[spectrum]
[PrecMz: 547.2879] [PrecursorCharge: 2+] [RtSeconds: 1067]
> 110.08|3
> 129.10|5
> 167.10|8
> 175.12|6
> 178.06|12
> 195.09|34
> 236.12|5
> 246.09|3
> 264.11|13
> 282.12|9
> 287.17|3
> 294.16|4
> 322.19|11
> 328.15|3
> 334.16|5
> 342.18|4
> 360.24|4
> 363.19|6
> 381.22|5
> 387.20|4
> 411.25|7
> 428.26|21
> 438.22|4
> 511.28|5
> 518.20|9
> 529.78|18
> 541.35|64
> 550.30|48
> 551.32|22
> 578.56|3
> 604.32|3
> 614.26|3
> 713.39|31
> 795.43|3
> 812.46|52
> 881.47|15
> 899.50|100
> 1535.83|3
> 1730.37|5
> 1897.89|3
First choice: GHSVGDIPGVR, very high, 99%
Mods: none; Monoisotopic mass: 1092.5676 Da
Fragment assignments: {"175.12": "y1", "195.09": "b2", "264.11": "b3-H2O", "282.12": "b3", "428.26": "y4", "438.22": "b5", "541.35": "y5", "713.39": "y7", "795.43": "y8-NH3", "812.46": "y8", "881.47": "y9-H2O", "899.50": "y9"}

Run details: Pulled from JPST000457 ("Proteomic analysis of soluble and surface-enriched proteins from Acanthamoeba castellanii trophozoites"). Trophozoite soluble and surface-enriched protein fractions separated by SDS-PAGE; excised bands in-gel digested; peptides analysed by nanoESI LC-MS/MS. Conditions of this sample: organism: Acanthamoeba castellanii; material: trophozoite cells; method: SDS-PAGE gel bands, nanoESI LC-MS/MS. Proteins were digested with trypsin.